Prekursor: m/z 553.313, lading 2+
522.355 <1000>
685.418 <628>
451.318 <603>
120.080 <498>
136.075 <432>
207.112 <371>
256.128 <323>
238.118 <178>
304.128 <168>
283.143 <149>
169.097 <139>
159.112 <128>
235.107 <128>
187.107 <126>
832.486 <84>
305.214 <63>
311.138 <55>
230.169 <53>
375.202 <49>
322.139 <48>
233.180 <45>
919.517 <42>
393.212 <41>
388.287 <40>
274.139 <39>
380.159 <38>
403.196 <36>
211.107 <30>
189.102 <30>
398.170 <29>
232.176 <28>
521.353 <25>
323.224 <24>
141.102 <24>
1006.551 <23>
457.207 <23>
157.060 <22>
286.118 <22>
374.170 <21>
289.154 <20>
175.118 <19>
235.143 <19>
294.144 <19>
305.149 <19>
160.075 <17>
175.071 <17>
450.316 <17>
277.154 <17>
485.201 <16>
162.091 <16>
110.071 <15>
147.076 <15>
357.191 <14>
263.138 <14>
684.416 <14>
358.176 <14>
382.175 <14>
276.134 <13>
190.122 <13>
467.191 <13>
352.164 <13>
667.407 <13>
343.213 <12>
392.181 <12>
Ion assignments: 451.318 (y1), 522.355 (y2), 685.418 (y3), 832.486 (y4), 919.517 (y5), 1006.551 (y6), 187.107 (b2), 274.139 (b3), 667.407 (y3-18), 169.097 (b2-18), 256.128 (b3-18), 403.196 (b4-18), 159.112 (a2), 147.076 (internal SS-28), 157.060 (internal SS-18), 175.071 (internal SS), 207.112 (internal SF-28), 235.107 (internal SF), 283.143 (internal FY-28), 304.128 (internal SSF-18), 311.138 (internal FY), 322.139 (internal SSF), 380.159 (internal SFY-18), 382.175 (internal FYA), 398.170 (internal SFY), 485.201 (internal SSFY), 120.080 (immonium F), 136.075 (immonium Y), 305.214 (intact tag)
Suggested sequence: VSSFYAK[+304.2071]
ID confidence: 99%
Monoisotopic mass: 1104.6140 Da | Bonds covered: 6 of 6 | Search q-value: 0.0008 | Measured neutral mass: 1104.611 Da | Residues the ladder does not order: none

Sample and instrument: Taxonomy: Homo sapiens. The proteins underwent trypsin digestion. MS2 spectra: HCD, acquired on Orbitrap Exploris 480.